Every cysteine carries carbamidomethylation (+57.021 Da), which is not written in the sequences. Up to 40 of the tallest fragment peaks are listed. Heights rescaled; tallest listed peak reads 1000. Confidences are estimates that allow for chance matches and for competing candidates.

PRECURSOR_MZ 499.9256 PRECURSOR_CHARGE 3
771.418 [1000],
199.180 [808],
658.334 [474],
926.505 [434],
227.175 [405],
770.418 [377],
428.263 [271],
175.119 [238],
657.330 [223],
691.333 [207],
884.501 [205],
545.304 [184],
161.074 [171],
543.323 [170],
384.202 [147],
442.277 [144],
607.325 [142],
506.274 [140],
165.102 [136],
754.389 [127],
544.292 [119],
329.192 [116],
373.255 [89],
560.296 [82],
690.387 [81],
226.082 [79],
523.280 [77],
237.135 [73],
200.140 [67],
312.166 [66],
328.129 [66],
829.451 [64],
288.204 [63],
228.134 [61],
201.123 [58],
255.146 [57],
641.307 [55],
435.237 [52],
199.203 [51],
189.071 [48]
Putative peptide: GMFVHPGQVGDVVR
Reliability: highly likely, 90%
Modifications: none; Precursor mass error: -0.6 ppm; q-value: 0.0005; From protein: Phenylacetate--CoA ligase (paaK, Q1LRX0); Protein positions: 333-346; Taxon: Cupriavidus metallidurans; Precursor neutral mass: 1496.755 Da; Residues the ladder does not order: G1-M2, F3-H5, G7-V9, G10-D11
Peak identities: y9 at 926.505 | y1 at 175.119 | y5 at 545.304 | a2 at 161.074 | y3 at 373.255 | y10-H2O^2+ at 523.280 | y8 at 829.451 | b2 at 189.071
Likely interfering peptide: LLLNDVGPR (2+, m/z 498.80): b2 at 227.175 | y3 at 329.192 | y4 at 428.263 | y6 at 657.330 | y7 at 770.418

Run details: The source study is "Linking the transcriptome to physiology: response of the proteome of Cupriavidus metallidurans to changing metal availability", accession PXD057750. The material is from Cupriavidus metallidurans CH34. Experimental condition: medium: Tris-buffered mineral salt medium with sodium gluconate. Digestion enzyme: trypsin. Data were collected with HCD fragmentation on Orbitrap Exploris 480.